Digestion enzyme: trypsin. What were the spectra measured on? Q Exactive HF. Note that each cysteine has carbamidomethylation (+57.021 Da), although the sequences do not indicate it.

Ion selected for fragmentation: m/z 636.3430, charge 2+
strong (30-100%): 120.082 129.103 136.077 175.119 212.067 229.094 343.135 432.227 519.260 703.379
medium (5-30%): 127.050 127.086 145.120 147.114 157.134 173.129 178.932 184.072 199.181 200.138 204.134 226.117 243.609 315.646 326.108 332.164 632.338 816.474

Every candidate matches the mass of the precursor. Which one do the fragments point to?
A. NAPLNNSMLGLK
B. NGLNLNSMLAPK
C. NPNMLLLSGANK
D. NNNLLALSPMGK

Candidate D. Totals of matched b and y ions: 1 for A, 1 for B, 1 for C and 9 for D.

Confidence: 99%
Interpreted peaks:
y1-H2O 129.103
y1 147.114
y2 204.134
b2-NH3 212.067
b2 229.094
b3-NH3 326.108
b3 343.135
y4 432.227
y5 519.260
y6 632.338
y7 703.379
y8 816.474